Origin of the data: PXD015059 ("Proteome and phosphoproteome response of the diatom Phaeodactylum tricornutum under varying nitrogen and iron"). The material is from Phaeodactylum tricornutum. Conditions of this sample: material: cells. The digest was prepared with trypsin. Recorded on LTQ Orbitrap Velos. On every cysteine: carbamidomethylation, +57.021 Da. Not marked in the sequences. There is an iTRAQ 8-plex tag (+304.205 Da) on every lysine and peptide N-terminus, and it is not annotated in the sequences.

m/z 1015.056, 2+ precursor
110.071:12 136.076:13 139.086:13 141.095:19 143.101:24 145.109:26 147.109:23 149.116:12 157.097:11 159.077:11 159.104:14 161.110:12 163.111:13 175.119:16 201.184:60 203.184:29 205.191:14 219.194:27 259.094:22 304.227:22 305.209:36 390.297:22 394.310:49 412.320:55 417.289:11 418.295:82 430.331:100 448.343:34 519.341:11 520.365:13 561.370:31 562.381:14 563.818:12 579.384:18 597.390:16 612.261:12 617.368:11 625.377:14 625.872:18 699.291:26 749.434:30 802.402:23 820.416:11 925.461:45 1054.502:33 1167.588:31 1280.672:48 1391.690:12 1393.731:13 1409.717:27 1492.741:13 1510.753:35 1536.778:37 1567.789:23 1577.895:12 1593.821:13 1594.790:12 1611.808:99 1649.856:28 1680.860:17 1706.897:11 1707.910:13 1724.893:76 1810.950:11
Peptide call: ITTELIEIISGASALDG with a sodium ion in place of a proton (+21.982 Da); the site is not settled
Confidence: 90%
Protein match: ATP synthase subunit gamma, mitochondrial (PHATRDRAFT_18398, B7FTE2)
Location: 289-305
Marked peaks:
y16+	1611.808
b1+	418.295
y13+	1280.672
y10+	925.461
y15+	1510.753
y11+	1054.502
y12+	1167.588
b4+	749.434
y14+	1409.717
y8+	699.291
a1+	390.297
y15-H2O+	1492.741
y7+	612.261
y14-H2O+	1391.690
b2+	519.341